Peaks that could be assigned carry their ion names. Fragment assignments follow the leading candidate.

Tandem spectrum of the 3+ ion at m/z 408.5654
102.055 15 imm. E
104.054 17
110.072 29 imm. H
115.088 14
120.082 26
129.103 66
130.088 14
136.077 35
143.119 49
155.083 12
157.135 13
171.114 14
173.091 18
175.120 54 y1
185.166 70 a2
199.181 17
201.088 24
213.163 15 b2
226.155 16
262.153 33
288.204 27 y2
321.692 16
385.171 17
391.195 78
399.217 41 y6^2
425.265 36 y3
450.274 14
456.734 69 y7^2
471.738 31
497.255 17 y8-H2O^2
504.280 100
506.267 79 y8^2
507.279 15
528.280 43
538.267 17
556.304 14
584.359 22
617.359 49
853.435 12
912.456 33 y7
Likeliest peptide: LVVDDEKHIR (confidence 99%)
Modified residues: none | Calculated monoisotopic mass: 1222.6670 Da | Intensity explained: 38% | Bonds covered: 6 of 9 | Source protein: Two-component system response regulator (C3Y92_06865, A0A4P6HIJ3) | Position in protein: 6-15 | Precursor neutral mass: 1222.674 Da | Termini: one end was not made by the enzyme | Order not shown by the fragments: L1-V2, D5-K7

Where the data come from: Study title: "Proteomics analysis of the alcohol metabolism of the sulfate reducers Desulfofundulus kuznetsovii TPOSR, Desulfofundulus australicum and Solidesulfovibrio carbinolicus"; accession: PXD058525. Recorded for this sample: material: cells; genotype: wild type; treatment: electron donor: methanol; dose: 20 mM; medium: sulfate basal medium with cobalt and vitamin B12; time: mid-exponential phase. Peptides were produced with trypsin as the protease. The measurements used Orbitrap Exploris 480 as the mass spectrometer and HCD for fragmentation.